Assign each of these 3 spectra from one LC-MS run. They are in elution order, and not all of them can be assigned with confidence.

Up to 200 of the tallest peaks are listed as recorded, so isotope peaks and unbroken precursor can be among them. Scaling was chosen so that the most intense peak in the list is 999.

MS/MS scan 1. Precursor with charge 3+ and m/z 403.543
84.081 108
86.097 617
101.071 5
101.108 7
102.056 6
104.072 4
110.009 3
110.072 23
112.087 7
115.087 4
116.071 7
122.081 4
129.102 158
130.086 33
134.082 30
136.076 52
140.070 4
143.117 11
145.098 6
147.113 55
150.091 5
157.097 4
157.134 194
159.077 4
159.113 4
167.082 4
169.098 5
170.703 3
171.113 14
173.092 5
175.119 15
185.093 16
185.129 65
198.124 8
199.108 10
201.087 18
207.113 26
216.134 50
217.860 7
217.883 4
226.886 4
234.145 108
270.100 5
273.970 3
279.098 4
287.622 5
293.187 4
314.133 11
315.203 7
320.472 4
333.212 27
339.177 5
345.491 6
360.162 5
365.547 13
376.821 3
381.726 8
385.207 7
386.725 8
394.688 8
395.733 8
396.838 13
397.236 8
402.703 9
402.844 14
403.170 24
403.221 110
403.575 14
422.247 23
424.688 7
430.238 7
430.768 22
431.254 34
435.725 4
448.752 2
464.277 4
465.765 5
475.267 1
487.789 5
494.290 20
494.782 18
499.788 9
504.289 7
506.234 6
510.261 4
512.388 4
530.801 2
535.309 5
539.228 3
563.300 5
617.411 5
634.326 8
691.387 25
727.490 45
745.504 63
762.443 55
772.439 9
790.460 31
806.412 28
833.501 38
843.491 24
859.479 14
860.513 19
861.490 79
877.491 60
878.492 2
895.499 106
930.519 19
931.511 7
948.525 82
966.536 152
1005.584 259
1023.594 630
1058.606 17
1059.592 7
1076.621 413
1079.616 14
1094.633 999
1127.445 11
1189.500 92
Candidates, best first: no confident match

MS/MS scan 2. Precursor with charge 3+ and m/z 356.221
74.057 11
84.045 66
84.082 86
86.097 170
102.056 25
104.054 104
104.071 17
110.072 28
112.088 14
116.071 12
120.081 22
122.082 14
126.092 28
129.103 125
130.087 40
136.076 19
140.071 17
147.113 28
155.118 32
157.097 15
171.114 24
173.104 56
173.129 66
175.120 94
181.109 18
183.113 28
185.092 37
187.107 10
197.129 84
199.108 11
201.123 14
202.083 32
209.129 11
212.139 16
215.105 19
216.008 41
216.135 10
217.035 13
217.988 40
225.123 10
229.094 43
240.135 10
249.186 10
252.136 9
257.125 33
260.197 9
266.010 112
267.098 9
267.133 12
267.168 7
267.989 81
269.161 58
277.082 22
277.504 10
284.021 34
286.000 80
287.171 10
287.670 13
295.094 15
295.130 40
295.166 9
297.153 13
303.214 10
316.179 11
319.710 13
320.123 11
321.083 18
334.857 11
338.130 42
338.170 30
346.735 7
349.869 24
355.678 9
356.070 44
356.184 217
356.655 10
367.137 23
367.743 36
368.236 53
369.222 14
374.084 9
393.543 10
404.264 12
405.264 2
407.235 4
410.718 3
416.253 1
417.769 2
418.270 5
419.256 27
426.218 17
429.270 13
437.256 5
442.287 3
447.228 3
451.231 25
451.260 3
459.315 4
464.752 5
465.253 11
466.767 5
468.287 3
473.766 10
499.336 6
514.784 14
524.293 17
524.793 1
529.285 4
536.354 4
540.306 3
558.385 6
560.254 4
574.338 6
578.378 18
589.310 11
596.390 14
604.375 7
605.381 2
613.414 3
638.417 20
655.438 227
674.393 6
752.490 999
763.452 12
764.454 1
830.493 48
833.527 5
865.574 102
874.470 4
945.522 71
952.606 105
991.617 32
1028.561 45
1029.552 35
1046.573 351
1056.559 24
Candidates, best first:
1. GGSLPPVKRR (leaning)
What each peak is: y1 (175.120), y3 (459.315), y4 (558.385), y5 (655.438), y6 (752.490), y7 (865.574), y8 (952.606), b3 (202.083), y3-NH3 (442.287), y5-NH3 (638.417), y5-NH3^2+ (319.710), y6-NH3^2+ (368.236), y9-H2O (991.617), b4-H2O (297.153), int(SL-CO) (173.129), int(SL-H2O) (183.113), int(PV) (197.129), int(SL) (201.123), int(PPVKR) (578.378), imm. K-NH3 (84.082), imm. L/I (86.097), imm. R-NH3 (112.088)

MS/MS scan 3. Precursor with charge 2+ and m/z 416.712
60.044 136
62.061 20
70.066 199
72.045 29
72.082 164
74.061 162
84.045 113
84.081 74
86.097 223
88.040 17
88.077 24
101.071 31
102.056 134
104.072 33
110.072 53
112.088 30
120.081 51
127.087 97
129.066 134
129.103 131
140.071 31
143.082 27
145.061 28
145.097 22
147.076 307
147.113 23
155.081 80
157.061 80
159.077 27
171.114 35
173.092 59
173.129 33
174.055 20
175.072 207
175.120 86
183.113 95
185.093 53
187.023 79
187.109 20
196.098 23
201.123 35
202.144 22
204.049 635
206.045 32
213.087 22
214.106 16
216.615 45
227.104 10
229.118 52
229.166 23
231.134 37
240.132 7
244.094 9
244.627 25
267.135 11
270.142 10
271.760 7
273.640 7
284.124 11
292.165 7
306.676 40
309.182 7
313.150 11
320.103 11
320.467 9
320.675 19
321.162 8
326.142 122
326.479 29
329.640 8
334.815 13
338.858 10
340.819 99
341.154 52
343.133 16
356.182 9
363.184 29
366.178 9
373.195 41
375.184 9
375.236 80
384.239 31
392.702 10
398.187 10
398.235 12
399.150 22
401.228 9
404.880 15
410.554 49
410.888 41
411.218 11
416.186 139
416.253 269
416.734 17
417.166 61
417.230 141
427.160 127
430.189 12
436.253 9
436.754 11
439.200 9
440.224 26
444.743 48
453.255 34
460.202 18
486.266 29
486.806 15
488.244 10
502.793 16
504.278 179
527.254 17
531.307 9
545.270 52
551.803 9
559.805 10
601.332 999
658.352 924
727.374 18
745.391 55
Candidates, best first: no reliable match

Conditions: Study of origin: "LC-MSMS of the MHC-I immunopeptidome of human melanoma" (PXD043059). Source species: Homo sapiens. The sample: extract: MHC class I immunoprecipitated peptides. The spectra come from peptides that were not subjected to protease digestion. Measurements were performed with orbitrap as the instrument.